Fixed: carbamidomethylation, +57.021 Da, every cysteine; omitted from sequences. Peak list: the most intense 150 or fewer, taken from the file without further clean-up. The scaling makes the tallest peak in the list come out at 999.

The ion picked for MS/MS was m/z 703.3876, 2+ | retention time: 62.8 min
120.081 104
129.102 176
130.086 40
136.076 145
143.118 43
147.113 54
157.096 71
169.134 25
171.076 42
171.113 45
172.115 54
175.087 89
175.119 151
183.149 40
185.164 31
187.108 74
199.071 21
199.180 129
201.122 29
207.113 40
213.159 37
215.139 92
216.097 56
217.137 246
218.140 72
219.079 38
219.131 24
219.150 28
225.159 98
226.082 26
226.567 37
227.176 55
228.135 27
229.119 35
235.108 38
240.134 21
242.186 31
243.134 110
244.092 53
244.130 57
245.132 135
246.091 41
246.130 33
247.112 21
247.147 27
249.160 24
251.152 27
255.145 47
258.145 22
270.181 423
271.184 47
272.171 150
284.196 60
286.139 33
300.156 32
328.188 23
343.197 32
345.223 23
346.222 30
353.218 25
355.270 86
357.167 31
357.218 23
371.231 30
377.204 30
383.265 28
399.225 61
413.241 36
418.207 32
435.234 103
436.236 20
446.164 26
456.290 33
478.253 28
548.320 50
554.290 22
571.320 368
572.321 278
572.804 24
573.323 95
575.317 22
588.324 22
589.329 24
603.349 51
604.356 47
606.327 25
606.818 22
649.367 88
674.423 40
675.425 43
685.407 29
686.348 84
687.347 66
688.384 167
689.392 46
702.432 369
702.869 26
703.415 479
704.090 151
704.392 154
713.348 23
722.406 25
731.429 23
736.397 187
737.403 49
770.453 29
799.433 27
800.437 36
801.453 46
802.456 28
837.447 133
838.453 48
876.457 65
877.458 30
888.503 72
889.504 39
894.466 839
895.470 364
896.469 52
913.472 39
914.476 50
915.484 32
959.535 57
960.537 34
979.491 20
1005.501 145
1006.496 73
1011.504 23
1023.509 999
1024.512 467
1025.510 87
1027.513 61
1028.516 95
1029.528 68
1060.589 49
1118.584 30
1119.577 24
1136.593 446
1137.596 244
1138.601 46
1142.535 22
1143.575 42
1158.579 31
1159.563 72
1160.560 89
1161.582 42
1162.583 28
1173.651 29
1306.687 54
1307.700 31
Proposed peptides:
1) VGIIEGTSTIYPR 99%
Chemical formula: C63H104N16O20; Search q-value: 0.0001; Protein: Dehydrogenase (Ferpe_2053, H9UF06); Position in protein: 238-250; Neutral mass: 1404.761 Da
Assigned peaks: a2 at 129.102, imm Y at 136.076, internal GI-CO at 143.118, b2 at 157.096, internal GI at 171.113, y1 at 175.119, internal II-CO at 199.180, internal TI at 215.139, internal II at 227.176, a3 at 242.186, internal IE at 243.134, y2-NH3 at 255.145, b3 at 270.181, b3 isotope at 271.184, y2 at 272.171, internal GII at 284.196, internal IEG at 300.156, a4 at 355.270, b4 at 383.265, internal GIIE at 413.241, y3-NH3 at 418.207, y3 at 435.234, y3 isotope at 436.236, y4 at 548.320, y5 at 649.367, y6 at 736.397, y6 isotope at 737.403, y7 at 837.447, y7 isotope at 838.453, y8-H2O at 876.457, y8-H2O isotope at 877.458, y8 at 894.466, y8 isotope at 895.470, y8 2nd isotope at 896.469, y9-H2O at 1005.501, y9-H2O isotope at 1006.496, y9 at 1023.509, y9 isotope at 1024.512, y9 2nd isotope at 1025.510, y10-H2O at 1118.584, y10-H2O isotope at 1119.577, y10 at 1136.593, y10 isotope at 1137.596, y10 2nd isotope at 1138.601, y12 at 1306.687, y12 isotope at 1307.700
Further peaks fit a co-eluting peptide: MLMNNLDPEVAR, charge 2, m/z 701.84; its peaks: b2 at 245.132, y3 at 345.223, y5 at 571.320, y6 at 686.348, y7 at 799.433, y8 at 913.472, y9 at 1027.513

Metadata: This one is from Fervidobacterium pennivorans DSM 9078. Conditions of this sample: strain: DSM 9078; genome: CP003260. Peptides were produced with trypsin as the protease. Acquired on Orbitrap Exploris 480.